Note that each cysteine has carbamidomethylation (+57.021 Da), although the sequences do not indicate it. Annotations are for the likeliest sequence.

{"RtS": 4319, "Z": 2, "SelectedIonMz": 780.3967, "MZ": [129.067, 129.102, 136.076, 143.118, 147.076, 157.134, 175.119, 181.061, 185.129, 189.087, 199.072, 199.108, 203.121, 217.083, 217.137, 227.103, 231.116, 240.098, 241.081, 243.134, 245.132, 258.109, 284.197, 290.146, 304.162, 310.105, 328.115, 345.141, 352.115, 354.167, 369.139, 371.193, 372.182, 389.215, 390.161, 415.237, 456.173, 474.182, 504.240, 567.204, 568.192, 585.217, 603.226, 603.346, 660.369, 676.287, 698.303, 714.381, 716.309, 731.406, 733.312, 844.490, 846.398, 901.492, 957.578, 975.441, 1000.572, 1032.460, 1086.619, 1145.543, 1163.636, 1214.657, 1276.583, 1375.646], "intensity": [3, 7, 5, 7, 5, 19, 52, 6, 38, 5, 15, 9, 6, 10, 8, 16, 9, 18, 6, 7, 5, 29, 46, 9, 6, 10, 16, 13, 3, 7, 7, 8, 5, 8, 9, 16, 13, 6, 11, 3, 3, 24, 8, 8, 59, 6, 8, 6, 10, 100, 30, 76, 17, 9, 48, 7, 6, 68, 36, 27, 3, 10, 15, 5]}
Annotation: 129.07 (internal-AG), 175.12 (y1), 189.09 (a2), 199.07 (b2-H2O), 217.08 (b2), 240.10 (internal-EQ-H2O), 243.13 (internal-EL), 258.11 (internal-EQ), 290.15 (y2), 328.12 (b3-H2O), 345.14 (internal-SEQ), 371.19 (internal-QEL), 389.22 (y3), 456.17 (b4-H2O), 474.18 (b4), 585.22 (b5-H2O), 603.23 (b5), 603.35 (y5), 660.37 (y6), 698.30 (b6-H2O), 714.38 (y7-NH3), 716.31 (b6), 731.41 (y7), 844.49 (y8), 957.58 (y9), 1086.62 (y10)
Top hit: ESEQELIAGTLVDR
Posterior probability: 0.99
Modifications: none; Elemental formula: C65H110N18O26; Calculated mass: 1558.7839 Da; Error: -3.2 ppm; Cleavages seen: 10 of 13; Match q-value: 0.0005; Residues whose order the peaks leave open: E1-S2, E3-Q4, T10-L11
Probable co-eluting peptide: AIVMIGEIGGDAEER/2 at m/z 780.39, with 185.13 (b2), 284.20 (b3), 304.16 (y2), 415.24 (b4), 504.24 (y4), 676.29 (y6), 733.31 (y7), 846.40 (y8), 975.44 (y9), 1032.46 (y10), 1145.54 (y11), 1276.58 (y12), 1375.65 (y13)

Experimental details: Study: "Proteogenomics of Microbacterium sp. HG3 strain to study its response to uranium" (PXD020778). Organism of origin: Microbacterium sp. Conditions of this sample: strain: HG3. Proteins were subjected to digestion with trypsin. Acquisition instrument: Q Exactive HF.